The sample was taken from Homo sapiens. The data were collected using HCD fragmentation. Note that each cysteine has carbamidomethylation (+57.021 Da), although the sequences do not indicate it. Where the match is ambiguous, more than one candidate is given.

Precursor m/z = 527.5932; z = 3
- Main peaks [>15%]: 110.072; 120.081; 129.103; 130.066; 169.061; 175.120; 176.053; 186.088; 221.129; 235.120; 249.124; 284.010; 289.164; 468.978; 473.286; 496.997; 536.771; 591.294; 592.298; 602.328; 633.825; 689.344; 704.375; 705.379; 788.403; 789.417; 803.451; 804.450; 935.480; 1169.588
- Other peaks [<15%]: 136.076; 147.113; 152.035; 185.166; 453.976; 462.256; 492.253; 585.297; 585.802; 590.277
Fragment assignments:
175.120 y1
289.164 y3
473.286 y5
602.328 y6
788.403 y7
935.480 y8
536.771 y9²⁺
1169.588 y10
585.297 y10²⁺
633.825 y11²⁺
186.088 b2
689.344 y12-H2O²⁺
169.061 b2-NH3
235.120 internal PH
110.072 imm(H)
120.081 imm(F)
585.802 y10²⁺ isotope
Best candidate: GQEPPHFWEALGGR
Chance of being right: 0.99
Modified residues: none
Error: +2.9 ppm
Matched intensity: 49%
Bond coverage: 10 of 13
From protein: Villin-like protein (VILL, O15195)
Protein positions: 581-594
Measured neutral mass: 1579.758 Da
Residues the ladder does not order: G1-Q2, A10-L11